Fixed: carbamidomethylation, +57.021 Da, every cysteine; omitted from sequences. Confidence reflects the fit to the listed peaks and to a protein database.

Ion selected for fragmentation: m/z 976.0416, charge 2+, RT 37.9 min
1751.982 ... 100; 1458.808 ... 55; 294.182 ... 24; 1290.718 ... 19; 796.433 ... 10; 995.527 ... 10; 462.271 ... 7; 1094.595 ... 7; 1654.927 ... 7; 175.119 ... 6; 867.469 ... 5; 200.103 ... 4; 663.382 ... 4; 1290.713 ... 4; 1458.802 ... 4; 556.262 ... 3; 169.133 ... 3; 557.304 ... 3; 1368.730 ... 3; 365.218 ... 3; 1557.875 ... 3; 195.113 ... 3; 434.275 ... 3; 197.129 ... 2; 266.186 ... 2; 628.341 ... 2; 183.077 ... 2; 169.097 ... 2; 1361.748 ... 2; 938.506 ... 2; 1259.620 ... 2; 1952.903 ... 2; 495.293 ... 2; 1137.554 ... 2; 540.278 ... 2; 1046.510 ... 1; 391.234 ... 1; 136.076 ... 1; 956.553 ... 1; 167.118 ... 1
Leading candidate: AQPPVPAPVVGAAPAAPAVDR
Estimated probability: 0.99
Lower-ranked matches: none
Modified residues: none
Formula: C88H143N25O25
Calculated monoisotopic mass: 1950.0687 Da
Precursor mass error: -0.0 ppm
Intensity explained: 90%
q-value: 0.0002
Order not shown by the fragments: A1-Q2, P8-V9, P14-A15, P17-D20
Assigned peaks: 167.118 (int(PP-CO)), 169.097 (int(PA)), 169.133 (int(PV-CO)), 175.119 (y1+), 183.077 (b2-NH3+), 195.113 (int(PP)), 197.129 (int(PV)), 200.103 (b2+), 294.182 (int(PPV)), 365.218 (int(PVPA)), 391.234 (int(PPVP)), 462.271 (int(PPVPA)), 495.293 (int(PVVGAA)), 540.278 (y5-NH3+), 557.304 (y5+), 628.341 (y6+), 796.433 (y8+), 867.469 (y9+), 938.506 (y10+), 956.553 (b10+), 995.527 (y11+), 1094.595 (y12+), 1290.718 (y14+), 1361.748 (y15+), 1458.808 (y16+), 1557.875 (y17+), 1654.927 (y18+), 1751.982 (y19+)

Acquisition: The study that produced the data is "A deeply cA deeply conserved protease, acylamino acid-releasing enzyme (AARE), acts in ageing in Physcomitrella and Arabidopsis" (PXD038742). Sample details: organism: Physcomitrella patens. Proteolytic enzyme: trypsin. The instrument used was Q Exactive.